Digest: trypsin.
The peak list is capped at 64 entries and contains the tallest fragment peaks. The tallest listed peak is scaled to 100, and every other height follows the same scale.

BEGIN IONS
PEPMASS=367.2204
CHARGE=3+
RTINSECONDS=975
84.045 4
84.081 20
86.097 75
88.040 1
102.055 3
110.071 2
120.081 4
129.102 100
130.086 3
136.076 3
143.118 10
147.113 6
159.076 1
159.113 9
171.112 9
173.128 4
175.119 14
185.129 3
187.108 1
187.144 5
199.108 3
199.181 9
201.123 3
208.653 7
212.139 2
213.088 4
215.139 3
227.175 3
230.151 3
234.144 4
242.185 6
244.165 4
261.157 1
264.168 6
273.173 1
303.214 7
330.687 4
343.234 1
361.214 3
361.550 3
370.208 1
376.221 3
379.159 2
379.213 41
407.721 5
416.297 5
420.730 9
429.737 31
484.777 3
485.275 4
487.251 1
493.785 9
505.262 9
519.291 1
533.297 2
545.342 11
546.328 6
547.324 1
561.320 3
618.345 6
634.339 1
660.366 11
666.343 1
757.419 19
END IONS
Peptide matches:
- LKTPDEIKR - 99%
Mods: none
Molecular formula: C48H86N14O15
Monoisotopic mass: 1098.6397 Da
Mass error: -0.3 ppm
Cleavages seen: 8 of 8
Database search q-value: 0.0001
Observed mass: 1098.639 Da
Residues whose order the peaks leave open: none
What each peak is: y1 175.119 | y2 303.214 | y3 416.297 | y3 2+ 208.653 | y4 545.342 | y4 2+ 273.173 | y5 660.366 | y5 2+ 330.687 | y6 757.419 | y6 2+ 379.213 | y7 2+ 429.737 | y8 2+ 493.785 | b2 242.185 | b3 343.234 | y4-H2O 2+ 264.168 | y6-H2O 2+ 370.208 | y7-H2O 2+ 420.730 | y8-H2O 2+ 484.777 | y8-NH3 2+ 485.275 | b6-H2O 666.343 | precursor-H2O 3+ 361.214 | int(TP-CO) 171.112 | int(TP) 199.108 | int(KT-H2O) 212.139 | int(PD) 213.088 | int(KT) 230.151 | immonium E-H2O 84.045 | immonium K-NH3 84.081 | immonium L/I 86.097 | immonium D 88.040 | immonium E 102.055 | precursor-H2O 3+ isotope 361.550